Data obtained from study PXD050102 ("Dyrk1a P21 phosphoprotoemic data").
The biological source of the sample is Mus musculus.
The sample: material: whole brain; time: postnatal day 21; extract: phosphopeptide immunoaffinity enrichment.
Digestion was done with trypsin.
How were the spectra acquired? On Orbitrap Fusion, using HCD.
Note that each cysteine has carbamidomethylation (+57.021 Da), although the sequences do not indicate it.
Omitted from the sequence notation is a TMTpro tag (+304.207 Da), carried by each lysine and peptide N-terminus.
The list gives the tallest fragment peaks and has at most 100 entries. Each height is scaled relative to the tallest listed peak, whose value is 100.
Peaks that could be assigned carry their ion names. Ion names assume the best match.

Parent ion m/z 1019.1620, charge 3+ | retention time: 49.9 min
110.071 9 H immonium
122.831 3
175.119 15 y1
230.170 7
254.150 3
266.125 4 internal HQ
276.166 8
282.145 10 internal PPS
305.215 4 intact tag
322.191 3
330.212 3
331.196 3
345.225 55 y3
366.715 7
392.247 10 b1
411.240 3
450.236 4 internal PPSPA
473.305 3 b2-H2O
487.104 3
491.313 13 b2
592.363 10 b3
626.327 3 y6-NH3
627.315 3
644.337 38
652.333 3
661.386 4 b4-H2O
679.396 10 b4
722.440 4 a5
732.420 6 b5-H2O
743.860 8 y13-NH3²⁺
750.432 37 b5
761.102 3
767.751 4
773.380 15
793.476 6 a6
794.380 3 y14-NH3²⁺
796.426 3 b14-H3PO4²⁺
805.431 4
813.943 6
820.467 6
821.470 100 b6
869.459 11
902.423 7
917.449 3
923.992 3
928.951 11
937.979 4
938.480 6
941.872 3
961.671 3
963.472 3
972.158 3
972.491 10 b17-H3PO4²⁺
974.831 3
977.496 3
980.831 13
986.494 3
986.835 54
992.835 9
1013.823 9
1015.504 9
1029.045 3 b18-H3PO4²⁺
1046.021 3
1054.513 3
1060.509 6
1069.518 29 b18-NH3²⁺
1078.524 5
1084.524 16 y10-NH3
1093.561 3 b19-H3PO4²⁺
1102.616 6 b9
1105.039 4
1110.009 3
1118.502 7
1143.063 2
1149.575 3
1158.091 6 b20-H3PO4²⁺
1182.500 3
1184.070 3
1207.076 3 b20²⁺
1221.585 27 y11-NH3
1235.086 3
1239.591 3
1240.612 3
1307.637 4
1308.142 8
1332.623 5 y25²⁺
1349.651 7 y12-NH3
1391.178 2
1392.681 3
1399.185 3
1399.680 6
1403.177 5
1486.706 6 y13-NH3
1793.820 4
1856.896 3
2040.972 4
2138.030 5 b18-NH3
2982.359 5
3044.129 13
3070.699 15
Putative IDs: {"SVTSAAPPSPAT[Phospho]THQHSLEEPSNGIR": "long shot", "SVTSAAPPSPATTHQHS[Phospho]LEEPSNGIR": "long shot", "SVTSAAPPSPATT[Phospho]HQHSLEEPSNGIR": "long shot", "SVTSAAPPS[Phospho]PATTHQHSLEEPSNGIR": "long shot"}
Localization is not certain.
From protein: A-kinase anchor protein 5 (Akap5, D3YVF0) | Protein positions: 254-279 | Taxon: Mus musculus